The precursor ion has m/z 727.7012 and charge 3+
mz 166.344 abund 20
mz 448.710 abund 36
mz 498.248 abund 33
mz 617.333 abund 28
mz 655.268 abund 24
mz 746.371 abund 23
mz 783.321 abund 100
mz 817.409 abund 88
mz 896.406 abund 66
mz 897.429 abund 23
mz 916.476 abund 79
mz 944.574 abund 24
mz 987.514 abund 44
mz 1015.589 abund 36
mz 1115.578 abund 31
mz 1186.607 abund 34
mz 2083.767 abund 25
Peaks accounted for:
m/z 617.333: y5
m/z 655.268: b6
m/z 746.371: y6
m/z 783.321: b7
m/z 817.409: y7
m/z 896.406: b8
m/z 916.476: y8
m/z 987.514: y9
m/z 1115.578: y10
m/z 1186.607: y11
Proposed peptide: (cam)-NPEADAQLVAQAVAEQLSNR (0.25) or NPEAD(cam)AQLVAQAVAEQLSNR (0.20) or NPE(cam)ADAQLVAQAVAEQLSNR (0.20) or something else (0.35)
Same sequence; the site is what is uncertain.
Measured neutral mass: 2180.082 Da

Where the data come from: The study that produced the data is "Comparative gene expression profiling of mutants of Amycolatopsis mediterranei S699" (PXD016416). Material from Amycolatopsis mediterranei S699 was analysed. Conditions of this sample: material: cells. Protease: trypsin. Acquired on Q Exactive.